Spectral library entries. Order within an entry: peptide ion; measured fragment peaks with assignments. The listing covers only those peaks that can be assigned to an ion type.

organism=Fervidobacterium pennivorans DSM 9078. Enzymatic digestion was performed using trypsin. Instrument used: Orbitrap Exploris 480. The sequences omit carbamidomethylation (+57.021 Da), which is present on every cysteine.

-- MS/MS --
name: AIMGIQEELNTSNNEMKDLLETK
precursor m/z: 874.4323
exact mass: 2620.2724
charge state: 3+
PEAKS
129.102 / 18 [y1-H2O]
147.113 / 14 [y1]
157.133 / 100 [a2]
185.128 / 59 [b2]
189.069 / 15 [MG internal]
216.098 / 11 [NT internal]
242.150 / 12 [IQ internal]
248.161 / 36 [y2]
258.108 / 14 [QE internal]
299.172 / 7 [GIQ internal]
302.153 / 15 [IMG internal]
359.193 / 12 [y3-H2O]
373.190 / 35 [b4]
377.203 / 14 [y3]
387.150 / 10 [QEE internal]
490.288 / 12 [y4]
603.372 / 12 [y5]
718.398 / 13 [y6]
761.875 / 8 [y13++]
818.895 / 14 [y14++]
846.501 / 8 [y7]
939.960 / 13 [y16++]
977.537 / 10 [y8]
1004.482 / 17 [y17++]
1060.003 / 28 [y18-NH3++]
1068.515 / 13 [y18++]
1153.568 / 11 [y20++]
1334.660 / 11 [y11]
1421.696 / 17 [y12]
1522.745 / 14 [y13]
1636.789 / 14 [y14]
Confidence: confident, 99%

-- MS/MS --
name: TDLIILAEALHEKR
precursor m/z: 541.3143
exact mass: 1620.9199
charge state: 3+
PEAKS
157.134 / 22 [LA-CO internal]
175.118 / 33 [y1]
185.129 / 20 [LA internal]
189.087 / 27 [a2]
199.180 / 100 [LI-CO internal]
217.082 / 69 [b2]
227.175 / 63 [LI internal]
303.213 / 27 [y2]
330.166 / 64 [b3]
432.256 / 15 [y3]
443.246 / 21 [b4]
477.263 / 44 [y8++]
533.803 / 64 [y9++]
569.315 / 27 [y4]
590.345 / 57 [y10++]
646.886 / 18 [y11++]
682.400 / 32 [y5]
753.436 / 31 [y6]
882.472 / 33 [y7]
953.518 / 67 [y8]
1066.595 / 40 [y9]
1179.685 / 17 [y10]
Confidence: confident, 99%

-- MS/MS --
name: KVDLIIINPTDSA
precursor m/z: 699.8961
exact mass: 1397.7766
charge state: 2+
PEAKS
177.087 / 94 [y2]
211.144 / 64 [b2-NH3]
314.137 / 48 [PTD internal]
342.205 / 38 [DLI internal]
343.199 / 29 [b3]
428.177 / 30 [NPTD internal]
472.206 / 32 [y5-H2O]
490.215 / 100 [y5]
541.368 / 26 [a5]
569.367 / 63 [b5]
604.256 / 27 [y6]
682.457 / 95 [b6]
795.534 / 67 [b7]
909.580 / 61 [b8]
Confidence: confident, 99%

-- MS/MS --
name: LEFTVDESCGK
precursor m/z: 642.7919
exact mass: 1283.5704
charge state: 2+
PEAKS
120.081 / 46 [imm F]
129.102 / 14 [y1-H2O]
133.043 / 9 [imm C(cam)]
147.113 / 10 [y1]
201.123 / 9 [TV internal]
204.134 / 9 [y2]
215.139 / 97 [a2]
221.128 / 15 [FT-CO internal]
231.113 / 10 [FT-H2O internal]
243.134 / 100 [b2]
245.077 / 8 [DE internal]
249.125 / 16 [FT internal]
364.165 / 19 [y3]
451.196 / 25 [y4]
580.241 / 18 [y5]
695.265 / 59 [y6]
794.332 / 45 [y7]
895.378 / 43 [y8]
1024.444 / 9 [y9-H2O]
1042.454 / 49 [y9]
1171.491 / 9 [y10]
Confidence: confident, 99%

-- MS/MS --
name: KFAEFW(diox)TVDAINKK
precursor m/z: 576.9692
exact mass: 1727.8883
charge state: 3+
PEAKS
120.081 / 56 [imm F]
129.102 / 100 [y1-H2O]
130.086 / 9 [y1-NH3]
147.112 / 12 [y1]
157.133 / 20 [AI-CO internal]
185.129 / 11 [AI internal]
201.087 / 9 [AE internal]
219.112 / 11 [FA internal]
243.145 / 26 [NK internal]
275.208 / 16 [y2]
300.155 / 8 [DAI internal]
348.154 / 15 [FAE internal]
372.226 / 10 [y3-NH3]
389.250 / 38 [y3]
458.239 / 9 [b4-H2O]
459.226 / 8 [b4-NH3]
476.252 / 20 [b4]
502.334 / 18 [y4]
573.373 / 34 [y5]
595.321 / 11 [a5]
605.309 / 8 [b5-H2O]
623.317 / 38 [b5]
671.373 / 10 [y6-NH3]
688.398 / 83 [y6]
787.467 / 36 [y7]
841.386 / 13 [b6]
888.514 / 29 [y8]
924.427 / 9 [b7-H2O]
942.436 / 10 [b7]
Confidence: probable, 90%